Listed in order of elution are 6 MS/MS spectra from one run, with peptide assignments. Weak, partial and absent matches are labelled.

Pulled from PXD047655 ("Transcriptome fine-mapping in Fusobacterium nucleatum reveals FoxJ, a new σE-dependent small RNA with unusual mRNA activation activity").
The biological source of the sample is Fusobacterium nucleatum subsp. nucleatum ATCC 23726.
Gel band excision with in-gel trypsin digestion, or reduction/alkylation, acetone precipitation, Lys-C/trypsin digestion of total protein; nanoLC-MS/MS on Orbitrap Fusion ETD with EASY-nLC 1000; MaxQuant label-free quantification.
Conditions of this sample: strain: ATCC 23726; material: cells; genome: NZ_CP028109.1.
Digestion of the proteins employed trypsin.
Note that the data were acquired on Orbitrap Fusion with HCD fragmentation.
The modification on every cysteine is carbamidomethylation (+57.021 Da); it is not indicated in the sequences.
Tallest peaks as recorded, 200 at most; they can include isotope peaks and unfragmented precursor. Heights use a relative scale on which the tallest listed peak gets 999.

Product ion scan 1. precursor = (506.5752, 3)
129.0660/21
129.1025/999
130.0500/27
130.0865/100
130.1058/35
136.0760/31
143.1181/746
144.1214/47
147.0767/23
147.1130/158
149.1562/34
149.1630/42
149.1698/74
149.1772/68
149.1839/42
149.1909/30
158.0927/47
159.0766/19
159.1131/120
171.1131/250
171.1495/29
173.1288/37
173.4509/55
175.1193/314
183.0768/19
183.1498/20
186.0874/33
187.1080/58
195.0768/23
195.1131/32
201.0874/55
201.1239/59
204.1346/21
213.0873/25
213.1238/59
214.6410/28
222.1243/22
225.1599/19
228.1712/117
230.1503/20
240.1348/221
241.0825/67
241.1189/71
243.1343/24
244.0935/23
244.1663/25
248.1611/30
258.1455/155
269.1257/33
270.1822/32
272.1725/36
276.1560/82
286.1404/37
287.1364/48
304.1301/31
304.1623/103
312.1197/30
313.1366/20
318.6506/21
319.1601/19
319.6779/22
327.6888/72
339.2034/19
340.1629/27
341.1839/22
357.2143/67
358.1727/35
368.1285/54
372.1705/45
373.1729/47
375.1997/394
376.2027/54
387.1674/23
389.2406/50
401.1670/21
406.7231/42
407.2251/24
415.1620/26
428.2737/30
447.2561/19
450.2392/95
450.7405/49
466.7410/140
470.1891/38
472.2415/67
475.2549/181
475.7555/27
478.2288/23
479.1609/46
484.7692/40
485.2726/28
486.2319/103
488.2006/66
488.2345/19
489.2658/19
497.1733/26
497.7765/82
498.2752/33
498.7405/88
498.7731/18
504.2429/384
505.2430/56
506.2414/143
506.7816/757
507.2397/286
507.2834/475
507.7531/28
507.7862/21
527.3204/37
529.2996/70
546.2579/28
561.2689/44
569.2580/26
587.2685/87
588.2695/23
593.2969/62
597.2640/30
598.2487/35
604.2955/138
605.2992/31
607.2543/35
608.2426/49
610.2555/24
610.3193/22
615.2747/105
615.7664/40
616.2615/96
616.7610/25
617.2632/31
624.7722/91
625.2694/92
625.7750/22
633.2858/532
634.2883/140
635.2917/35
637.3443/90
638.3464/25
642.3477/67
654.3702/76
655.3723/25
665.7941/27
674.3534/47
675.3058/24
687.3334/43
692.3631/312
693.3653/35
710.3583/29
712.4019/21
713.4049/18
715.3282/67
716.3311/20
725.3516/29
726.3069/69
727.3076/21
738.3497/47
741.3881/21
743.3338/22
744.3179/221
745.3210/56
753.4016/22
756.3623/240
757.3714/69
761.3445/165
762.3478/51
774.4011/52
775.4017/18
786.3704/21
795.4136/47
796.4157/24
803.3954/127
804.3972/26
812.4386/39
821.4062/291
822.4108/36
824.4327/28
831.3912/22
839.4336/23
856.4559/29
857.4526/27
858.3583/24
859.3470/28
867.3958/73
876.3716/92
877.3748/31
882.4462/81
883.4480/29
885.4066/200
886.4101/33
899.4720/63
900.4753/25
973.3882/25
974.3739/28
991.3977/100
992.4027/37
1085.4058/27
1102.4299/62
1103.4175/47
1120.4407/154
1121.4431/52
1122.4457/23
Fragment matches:
- 143.12: a2
- 144.12: a2 13C
- 158.09: y1-NH3
- 171.11: b2
- 175.12: y1
- 183.08: int. EA-H2O
- 201.09: int. EA
- 228.17: int. VK
- 230.15: int. KE-CO
- 240.13: int. KE-H2O
- 244.09: int. N(+0.98)Q
- 258.15: int. KE
- 270.18: b3
- 287.14: y2-NH3
- 304.16: y2
- 339.20: int. VKE-H2O
- 357.21: int. VKE
- 358.17: y3-NH3
- 372.17: y6-H2O++
- 373.17: int. KED
- 375.20: y3
- 376.20: y3 13C
- 472.24: int. VKED
- 486.23: y4-H2O
- 488.20: int. KEDN(+0.98)
- 498.74: b9-H2O++
- 504.24: y4
- 505.24: y4 13C
- 527.32: b5
- 615.27: y5-H2O
- 615.77: y10-H2O++
- 616.26: y5-NH3
- 617.26: y5-NH3 13C
- 624.77: y10++
- 625.27: y10++ 13C
- 625.78: y10++ 13C2
- 633.29: y5
- 634.29: y5 13C
- 635.29: y5 13C2
- 642.35: b6
- 665.79: y11-NH3++
- 715.33: y12-NH3++
- 743.33: y6-H2O
- 744.32: y6-NH3
- 745.32: y6-NH3 13C
- 761.34: y6
- 762.35: y6 13C
- 858.36: y7-H2O
- 859.35: y7-NH3
- 876.37: y7
- 877.37: y7 13C
- 973.39: y8-H2O
- 974.37: y8-NH3
- 991.40: y8
- 992.40: y8 13C
- 1102.43: y9-H2O
- 1103.42: y9-NH3
- 1120.44: y9
- 1121.44: y9 13C
- 1122.45: y9 13C2
Plausible peptides: {"AVVKEDN(+0.98)QEEAER": "99%"}
Monoisotopic mass: 1516.7005 Da
Share of listed intensity explained: 40%
From protein: Sodium pump decarboxylase, gamma subunit (HMPREF0397_0763, D5RC28)
Organism: Fusobacterium nucleatum
Order not fixed by the main ion series: A1-V2

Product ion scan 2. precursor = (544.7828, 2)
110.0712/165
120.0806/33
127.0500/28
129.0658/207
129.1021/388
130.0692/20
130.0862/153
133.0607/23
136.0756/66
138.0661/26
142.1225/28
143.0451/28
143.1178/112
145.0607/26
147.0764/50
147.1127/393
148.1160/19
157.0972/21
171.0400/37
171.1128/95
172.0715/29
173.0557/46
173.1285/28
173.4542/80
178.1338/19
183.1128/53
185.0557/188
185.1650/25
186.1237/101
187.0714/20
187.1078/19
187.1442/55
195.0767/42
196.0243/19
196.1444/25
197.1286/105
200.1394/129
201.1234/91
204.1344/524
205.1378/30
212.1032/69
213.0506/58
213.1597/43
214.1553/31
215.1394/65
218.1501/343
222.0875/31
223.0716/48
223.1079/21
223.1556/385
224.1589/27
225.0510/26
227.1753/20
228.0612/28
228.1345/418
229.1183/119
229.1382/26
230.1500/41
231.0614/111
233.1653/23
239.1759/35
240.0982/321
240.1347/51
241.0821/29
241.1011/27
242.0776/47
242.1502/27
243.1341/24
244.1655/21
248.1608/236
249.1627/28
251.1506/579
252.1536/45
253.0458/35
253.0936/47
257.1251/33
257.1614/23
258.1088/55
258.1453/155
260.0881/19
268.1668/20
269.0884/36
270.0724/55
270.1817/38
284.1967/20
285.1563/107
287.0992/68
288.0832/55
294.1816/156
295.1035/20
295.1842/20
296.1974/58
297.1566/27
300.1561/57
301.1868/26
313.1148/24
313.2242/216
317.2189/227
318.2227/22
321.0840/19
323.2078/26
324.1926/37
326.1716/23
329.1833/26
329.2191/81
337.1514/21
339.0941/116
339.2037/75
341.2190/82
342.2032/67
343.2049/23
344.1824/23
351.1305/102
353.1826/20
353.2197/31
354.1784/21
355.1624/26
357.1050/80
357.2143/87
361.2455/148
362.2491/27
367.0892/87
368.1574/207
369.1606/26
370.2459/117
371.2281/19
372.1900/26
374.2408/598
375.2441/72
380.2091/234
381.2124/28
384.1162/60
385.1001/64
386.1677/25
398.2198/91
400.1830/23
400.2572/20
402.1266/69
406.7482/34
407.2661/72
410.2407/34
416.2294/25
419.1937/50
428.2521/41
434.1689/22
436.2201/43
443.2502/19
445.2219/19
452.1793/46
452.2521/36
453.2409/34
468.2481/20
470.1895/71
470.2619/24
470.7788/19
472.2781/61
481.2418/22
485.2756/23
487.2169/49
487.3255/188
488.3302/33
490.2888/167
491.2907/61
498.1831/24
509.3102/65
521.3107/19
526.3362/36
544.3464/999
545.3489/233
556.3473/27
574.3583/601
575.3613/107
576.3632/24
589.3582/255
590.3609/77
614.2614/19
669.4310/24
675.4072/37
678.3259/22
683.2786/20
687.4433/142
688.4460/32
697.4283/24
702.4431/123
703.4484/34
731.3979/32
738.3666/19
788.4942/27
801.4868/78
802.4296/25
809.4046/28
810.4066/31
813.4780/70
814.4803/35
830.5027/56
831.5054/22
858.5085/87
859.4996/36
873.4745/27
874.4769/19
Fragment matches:
- 129.10: y1-H2O
- 130.09: y1-NH3
- 147.11: y1
- 148.12: y1 13C
- 200.14: y2-H2O
- 201.12: y2-NH3
- 213.05: b2-H2O
- 218.15: y2
- 228.13: int. GVA
- 229.14: int. GVA 13C
- 231.06: b2
- 240.13: int. SLG-H2O
- 244.17: y5++
- 258.15: int. SLG
- 260.09: a3
- 270.07: b3-H2O
- 270.18: int. LGV
- 285.16: int. GNI
- 287.10: int. N(+0.98)GN
- 288.08: b3
- 317.22: y3
- 318.22: y3 13C
- 341.22: int. LGVA
- 357.21: y4-NH3
- 371.23: int. ISLG
- 372.19: int. GNIS
- 374.24: y4
- 375.24: y4 13C
- 384.12: b4-H2O
- 385.10: b4-NH3
- 400.18: int. N(+0.98)GNI
- 402.13: b4
- 428.25: int. NISL
- 487.33: y5
- 488.33: y5 13C
- 498.18: b5-NH3
- 556.35: y6-H2O
- 574.36: y6
- 575.36: y6 13C
- 576.36: y6 13C2
- 669.43: y7-H2O
- 687.44: y7
- 688.45: y7 13C
- 801.49: y8
- 858.51: y9
Plausible peptides: {"DN(+0.98)GNISLGVAK": "98%"}
Monoisotopic mass: 1087.5510 Da
Share of listed intensity explained: 34%
From protein: Lysine 5,6-aminomutase alpha subunit (FN1863, Q8RHX7)
Organism: Fusobacterium nucleatum
Order not fixed by the main ion series: D1-N2

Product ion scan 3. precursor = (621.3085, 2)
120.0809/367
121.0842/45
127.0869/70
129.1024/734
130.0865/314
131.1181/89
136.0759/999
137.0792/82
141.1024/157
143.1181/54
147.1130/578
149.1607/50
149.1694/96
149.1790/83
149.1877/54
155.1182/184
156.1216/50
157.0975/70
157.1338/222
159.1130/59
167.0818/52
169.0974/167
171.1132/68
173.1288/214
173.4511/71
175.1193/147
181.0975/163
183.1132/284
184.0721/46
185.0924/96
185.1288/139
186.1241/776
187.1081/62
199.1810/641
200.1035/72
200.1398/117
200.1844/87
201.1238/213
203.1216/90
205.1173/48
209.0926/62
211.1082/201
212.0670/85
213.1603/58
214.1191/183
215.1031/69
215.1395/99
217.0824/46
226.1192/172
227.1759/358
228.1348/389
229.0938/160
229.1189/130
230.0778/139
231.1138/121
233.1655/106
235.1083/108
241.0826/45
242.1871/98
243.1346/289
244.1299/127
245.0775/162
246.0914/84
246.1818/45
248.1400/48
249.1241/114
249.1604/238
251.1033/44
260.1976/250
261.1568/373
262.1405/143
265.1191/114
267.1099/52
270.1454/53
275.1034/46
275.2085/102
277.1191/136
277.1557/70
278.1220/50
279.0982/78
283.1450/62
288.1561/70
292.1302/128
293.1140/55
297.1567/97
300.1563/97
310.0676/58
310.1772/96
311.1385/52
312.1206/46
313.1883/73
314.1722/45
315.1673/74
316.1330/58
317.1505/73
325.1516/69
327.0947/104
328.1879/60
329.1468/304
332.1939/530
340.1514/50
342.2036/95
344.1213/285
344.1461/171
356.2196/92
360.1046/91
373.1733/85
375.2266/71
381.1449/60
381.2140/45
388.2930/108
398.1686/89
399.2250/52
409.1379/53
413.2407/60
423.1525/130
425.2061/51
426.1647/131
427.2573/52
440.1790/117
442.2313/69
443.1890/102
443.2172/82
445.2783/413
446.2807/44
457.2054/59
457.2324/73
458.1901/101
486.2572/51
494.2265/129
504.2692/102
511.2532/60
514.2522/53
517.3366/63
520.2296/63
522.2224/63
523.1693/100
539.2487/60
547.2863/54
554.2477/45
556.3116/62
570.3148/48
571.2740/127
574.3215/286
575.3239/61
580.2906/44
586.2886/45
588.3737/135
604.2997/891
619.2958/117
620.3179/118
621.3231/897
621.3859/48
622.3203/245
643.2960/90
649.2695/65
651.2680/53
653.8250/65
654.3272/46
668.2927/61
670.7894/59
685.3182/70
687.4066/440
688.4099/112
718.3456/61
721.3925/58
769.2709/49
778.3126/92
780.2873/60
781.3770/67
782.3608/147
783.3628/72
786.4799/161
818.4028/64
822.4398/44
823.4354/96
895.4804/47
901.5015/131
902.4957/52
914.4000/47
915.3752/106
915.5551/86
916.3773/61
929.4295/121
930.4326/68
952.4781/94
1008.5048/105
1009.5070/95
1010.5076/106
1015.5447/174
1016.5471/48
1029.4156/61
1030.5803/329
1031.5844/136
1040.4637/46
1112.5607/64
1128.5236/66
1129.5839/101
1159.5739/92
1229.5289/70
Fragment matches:
- 120.08: Imm-F
- 121.08: Imm-F 13C
- 129.10: y1-H2O
- 130.09: y1-NH3
- 136.08: Imm-Y
- 137.08: Imm-Y 13C
- 147.11: y1
- 157.13: a2
- 185.13: b2
- 242.19: y2-H2O
- 260.20: y2
- 313.19: b3
- 375.23: y3
- 486.26: y4-H2O
- 504.27: y4
- 619.30: y5
- 782.36: y6
- 783.36: y6 13C
- 929.43: y7
- 930.43: y7 13C
- 1040.46: y8-NH3
- 1128.52: y9
Plausible peptides: {"IAQFYDEN(+0.98)LK": "90%"}
Monoisotopic mass: 1240.5976 Da
Share of listed intensity explained: 18%
From protein: UDP-4-keto-6-deoxy-N-acetylglucosamine 4-aminotransferase (pseC, D5RFF7)
Organism: Fusobacterium nucleatum
Order not fixed by the main ion series: none

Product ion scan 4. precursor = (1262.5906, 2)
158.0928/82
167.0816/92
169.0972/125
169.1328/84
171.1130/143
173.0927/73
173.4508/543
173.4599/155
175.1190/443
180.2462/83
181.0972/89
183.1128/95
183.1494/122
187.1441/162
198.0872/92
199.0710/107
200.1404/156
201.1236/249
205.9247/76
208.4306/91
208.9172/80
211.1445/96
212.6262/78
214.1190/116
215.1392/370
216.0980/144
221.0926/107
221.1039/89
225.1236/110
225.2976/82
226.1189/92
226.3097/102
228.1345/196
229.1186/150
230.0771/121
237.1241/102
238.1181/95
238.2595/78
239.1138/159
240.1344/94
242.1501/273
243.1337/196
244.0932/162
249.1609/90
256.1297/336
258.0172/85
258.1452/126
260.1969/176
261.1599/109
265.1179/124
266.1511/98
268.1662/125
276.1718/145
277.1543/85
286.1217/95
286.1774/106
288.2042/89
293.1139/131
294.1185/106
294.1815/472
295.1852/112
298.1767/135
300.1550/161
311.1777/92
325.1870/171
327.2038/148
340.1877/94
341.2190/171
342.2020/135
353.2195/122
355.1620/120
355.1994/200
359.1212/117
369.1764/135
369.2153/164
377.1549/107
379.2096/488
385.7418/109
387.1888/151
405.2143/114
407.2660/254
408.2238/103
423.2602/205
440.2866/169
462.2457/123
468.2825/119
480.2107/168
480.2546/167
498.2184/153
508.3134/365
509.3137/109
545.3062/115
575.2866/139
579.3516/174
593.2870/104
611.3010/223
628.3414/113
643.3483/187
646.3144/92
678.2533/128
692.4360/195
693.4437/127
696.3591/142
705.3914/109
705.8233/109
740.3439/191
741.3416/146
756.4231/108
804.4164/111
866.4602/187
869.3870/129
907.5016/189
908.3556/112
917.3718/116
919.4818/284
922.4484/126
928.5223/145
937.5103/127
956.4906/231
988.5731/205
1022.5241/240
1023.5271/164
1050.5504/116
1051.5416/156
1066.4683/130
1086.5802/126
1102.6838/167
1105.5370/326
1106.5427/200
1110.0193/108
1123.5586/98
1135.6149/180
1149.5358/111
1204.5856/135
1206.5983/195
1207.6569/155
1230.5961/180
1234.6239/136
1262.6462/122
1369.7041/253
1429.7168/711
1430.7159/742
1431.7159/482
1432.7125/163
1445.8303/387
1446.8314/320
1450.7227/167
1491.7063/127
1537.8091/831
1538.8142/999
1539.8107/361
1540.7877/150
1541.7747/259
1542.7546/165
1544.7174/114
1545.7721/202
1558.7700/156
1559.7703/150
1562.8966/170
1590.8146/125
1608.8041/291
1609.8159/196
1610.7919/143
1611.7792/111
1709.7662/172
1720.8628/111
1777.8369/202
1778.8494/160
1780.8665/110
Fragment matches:
- 225.12: b2-NH3
- 242.15: b2
- 276.17: y2-H2O
- 277.15: y2-NH3
- 294.18: y2
- 295.19: y2 13C
- 379.21: b3
- 407.27: y3
- 462.25: b4-H2O
- 480.25: b4
- 508.31: y4
- 509.31: y4 13C
- 579.35: y5
- 593.29: b5-H2O
- 611.30: b5
- 692.44: y6
- 693.44: y6 13C
- 740.34: b6
- 741.34: b6 13C
- 869.39: b7
- 919.48: y8-NH3
- 1051.54: y9
- 1066.47: b9-CH4SO
- 1590.81: y14-CH4SO
Plausible peptides: {"IQHTMEENM(+15.99)DKVDEDIATLFK as its M+1 isotope": "95%"}
Monoisotopic mass: 2522.1669 Da
Share of listed intensity explained: 16%
From protein: Pyruvate synthase (nifJ, D5RD18)
Organism: Fusobacterium nucleatum
Order not fixed by the main ion series: I1-Q2, N8-V12, D13-D15, F20-K21

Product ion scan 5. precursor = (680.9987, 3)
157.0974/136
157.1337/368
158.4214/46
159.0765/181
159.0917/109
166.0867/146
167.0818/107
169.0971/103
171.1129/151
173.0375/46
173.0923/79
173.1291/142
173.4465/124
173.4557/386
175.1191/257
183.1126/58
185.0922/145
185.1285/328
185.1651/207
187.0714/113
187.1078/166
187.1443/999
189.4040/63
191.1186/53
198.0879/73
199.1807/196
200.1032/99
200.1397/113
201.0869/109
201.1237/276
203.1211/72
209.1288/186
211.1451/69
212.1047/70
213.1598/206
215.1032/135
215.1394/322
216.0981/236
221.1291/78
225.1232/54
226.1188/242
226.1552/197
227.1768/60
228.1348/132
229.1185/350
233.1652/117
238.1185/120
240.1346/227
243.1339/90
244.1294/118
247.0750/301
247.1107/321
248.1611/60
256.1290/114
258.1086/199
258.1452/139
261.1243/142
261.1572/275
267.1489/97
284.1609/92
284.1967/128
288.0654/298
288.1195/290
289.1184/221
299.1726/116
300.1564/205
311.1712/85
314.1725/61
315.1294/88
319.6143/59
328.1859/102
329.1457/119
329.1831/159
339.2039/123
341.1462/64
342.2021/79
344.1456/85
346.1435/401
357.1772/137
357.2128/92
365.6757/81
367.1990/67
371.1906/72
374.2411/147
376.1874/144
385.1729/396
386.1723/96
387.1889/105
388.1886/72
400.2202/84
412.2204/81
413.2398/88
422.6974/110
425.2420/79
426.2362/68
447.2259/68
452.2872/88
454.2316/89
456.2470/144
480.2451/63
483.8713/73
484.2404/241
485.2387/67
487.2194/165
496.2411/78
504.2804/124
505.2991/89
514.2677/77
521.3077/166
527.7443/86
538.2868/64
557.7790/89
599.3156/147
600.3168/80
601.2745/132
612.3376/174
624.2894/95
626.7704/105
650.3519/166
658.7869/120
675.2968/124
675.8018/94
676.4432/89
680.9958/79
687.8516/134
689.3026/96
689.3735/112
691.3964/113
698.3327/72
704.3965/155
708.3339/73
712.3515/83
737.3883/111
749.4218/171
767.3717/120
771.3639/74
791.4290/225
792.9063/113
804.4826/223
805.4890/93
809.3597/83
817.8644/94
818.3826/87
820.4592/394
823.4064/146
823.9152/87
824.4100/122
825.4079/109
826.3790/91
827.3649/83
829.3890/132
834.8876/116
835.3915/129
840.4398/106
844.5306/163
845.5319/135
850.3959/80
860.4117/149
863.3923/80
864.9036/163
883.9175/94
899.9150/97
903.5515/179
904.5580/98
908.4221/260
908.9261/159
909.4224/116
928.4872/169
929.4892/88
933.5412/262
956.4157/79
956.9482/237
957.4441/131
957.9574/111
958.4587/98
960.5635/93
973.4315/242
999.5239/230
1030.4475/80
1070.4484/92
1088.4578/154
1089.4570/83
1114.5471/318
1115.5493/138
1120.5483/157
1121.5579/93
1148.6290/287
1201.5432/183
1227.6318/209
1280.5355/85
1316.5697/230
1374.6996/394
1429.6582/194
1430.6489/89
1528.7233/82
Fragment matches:
- 157.10: b3++
- 166.09: y1
- 209.13: b2-NH3
- 226.16: b2
- 367.20: b4-NH3
- 496.24: b5-NH3
- 612.34: b6
- 675.30: b12++
- 675.80: b12++ 13C
- 681.00: precursor+++
- 840.44: b8
- 973.43: y9
- 1070.45: y10-H2O
- 1088.46: y10
- 1089.46: y10 13C
- 1201.54: y11
- 1316.57: y12
- 1429.66: y13
- 1528.72: y14
Plausible peptides: {"KPSAEVIDIDENGVISGLF, carrying a calcium ion in place of two protons (+37.947 Da) at an undetermined site": "40%"}

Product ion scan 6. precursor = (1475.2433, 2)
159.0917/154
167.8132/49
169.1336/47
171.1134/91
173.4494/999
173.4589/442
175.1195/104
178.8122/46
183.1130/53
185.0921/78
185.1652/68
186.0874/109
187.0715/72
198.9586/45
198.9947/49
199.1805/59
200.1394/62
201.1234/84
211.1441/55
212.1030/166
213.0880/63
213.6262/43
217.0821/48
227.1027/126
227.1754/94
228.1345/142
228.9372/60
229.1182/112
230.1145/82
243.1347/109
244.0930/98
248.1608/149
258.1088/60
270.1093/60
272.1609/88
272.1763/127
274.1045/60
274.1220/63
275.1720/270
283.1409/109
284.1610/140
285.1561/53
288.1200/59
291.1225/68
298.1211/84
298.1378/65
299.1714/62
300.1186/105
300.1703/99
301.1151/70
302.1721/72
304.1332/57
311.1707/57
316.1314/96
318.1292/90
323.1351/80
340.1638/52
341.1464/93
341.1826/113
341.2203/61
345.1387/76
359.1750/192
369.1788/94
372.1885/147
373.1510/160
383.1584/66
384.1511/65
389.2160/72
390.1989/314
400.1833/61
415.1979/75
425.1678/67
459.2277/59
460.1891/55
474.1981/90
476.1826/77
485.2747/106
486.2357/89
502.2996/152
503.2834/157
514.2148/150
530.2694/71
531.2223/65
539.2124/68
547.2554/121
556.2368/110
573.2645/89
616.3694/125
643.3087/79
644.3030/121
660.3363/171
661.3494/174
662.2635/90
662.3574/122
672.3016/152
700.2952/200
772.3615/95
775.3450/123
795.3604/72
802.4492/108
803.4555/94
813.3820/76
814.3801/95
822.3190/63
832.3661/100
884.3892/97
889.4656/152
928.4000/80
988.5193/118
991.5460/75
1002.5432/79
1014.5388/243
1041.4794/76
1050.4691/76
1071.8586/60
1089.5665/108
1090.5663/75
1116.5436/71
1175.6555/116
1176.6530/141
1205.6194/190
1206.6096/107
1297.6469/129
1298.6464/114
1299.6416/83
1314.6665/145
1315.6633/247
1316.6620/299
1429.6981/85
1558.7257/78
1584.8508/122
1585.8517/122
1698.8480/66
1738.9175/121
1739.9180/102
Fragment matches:
- 248.16: y2
- 284.16: b3-H2O
- 302.17: b3
- 415.20: b4-H2O
- 547.26: b5
- 643.31: b6-NH3
- 660.34: b6
- 661.35: y6
- 662.36: y6 13C
- 889.47: y8
- 1002.54: y9
- 1315.66: y24-NH3++
- 1584.85: y15
- 1585.85: y15 13C
Plausible peptides: {"STIMNIIGCMDKPSIGEVILDGQDITK as its M+1 isotope": "90%"}
Monoisotopic mass: 2947.4705 Da
Share of listed intensity explained: 12%
From protein: ABC transporter, ATP-binding protein (macB, D5RCB2)
Organism: Fusobacterium nucleatum
Order not fixed by the main ion series: S1-I3, M4-N5, I7-K12, P13-V18, L20-D21, G22-I25, T26-K27